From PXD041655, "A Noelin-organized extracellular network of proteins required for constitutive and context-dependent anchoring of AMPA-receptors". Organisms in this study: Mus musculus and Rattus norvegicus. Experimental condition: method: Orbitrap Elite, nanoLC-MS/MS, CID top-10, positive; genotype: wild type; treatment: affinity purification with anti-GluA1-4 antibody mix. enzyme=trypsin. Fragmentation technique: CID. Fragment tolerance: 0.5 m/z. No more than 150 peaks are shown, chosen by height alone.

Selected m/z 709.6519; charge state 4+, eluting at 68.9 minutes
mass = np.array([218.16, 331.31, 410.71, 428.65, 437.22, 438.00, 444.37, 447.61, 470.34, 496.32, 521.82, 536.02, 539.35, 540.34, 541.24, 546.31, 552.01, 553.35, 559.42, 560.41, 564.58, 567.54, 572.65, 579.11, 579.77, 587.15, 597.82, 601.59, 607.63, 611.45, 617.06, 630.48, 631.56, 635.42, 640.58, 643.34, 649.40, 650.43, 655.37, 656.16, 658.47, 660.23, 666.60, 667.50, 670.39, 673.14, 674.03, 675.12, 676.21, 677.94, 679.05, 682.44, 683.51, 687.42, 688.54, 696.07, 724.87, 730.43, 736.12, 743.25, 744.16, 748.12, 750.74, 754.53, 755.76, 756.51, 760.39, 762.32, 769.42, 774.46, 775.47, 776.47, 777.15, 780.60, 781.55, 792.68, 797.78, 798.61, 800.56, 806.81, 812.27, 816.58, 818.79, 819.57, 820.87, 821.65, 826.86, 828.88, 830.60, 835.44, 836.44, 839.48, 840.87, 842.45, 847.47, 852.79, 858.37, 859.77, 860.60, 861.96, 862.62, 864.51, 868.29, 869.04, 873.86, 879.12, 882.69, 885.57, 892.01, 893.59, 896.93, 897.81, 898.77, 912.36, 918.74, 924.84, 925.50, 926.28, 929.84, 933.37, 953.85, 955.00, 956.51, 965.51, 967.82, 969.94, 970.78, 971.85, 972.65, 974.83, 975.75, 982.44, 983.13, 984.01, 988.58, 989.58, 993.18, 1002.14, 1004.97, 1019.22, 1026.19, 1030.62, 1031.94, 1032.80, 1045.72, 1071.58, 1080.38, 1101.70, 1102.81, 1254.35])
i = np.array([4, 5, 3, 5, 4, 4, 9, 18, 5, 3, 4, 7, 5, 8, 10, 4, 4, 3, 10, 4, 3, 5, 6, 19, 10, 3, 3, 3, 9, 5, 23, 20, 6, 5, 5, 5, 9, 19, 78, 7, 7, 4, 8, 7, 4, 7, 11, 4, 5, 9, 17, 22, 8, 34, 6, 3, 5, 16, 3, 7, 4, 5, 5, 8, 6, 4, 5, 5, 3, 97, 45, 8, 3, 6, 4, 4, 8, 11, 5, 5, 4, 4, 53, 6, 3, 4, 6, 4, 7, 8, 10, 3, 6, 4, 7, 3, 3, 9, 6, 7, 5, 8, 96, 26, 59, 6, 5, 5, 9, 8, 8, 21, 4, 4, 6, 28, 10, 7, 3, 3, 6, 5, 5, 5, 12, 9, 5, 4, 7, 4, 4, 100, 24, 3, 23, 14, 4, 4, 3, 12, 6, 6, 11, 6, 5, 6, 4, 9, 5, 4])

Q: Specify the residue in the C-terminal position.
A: Lysine, K.

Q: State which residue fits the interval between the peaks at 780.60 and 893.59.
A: Measured gap 112.99 versus residue mass 113.08: a match to leucine or isoleucine (L/I).

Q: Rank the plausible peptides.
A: IKVPTQIIWGKQDQVLDVSGADILAK (99%)

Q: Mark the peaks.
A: 982.44 b17(2+) | 774.46 y8 | 868.29 b15(2+) | 655.37 b17(3+) | 873.86 b24(3+) | 818.79 b14(2+) | 775.47 y8 iso1 | 687.42 y7 | 924.84 b16(2+) | 617.06 b16(3+) | 988.58 y10 | 630.48 y6 | 650.43 b6-17 | 579.11 b15(3+) | 447.61 b8(2+) | 989.58 y10 iso1 | 1031.94 b18(2+) | 559.42 y5 | 1101.70 y11 | 649.40 b6-18 | 444.37 y4 | 754.53 b13(2+) | 893.59 b8 | 780.60 b7 | 631.56 y6 iso1 | 688.54 y7 iso1 | 1102.81 y11 iso1 | 539.35 b5 | 331.31 y3 | 560.41 y5 iso1 | 781.55 b7 iso1 | 218.16 y2

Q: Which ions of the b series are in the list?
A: b5, b7, b8, b13, b14, b15, b16, b17, b18 and b24.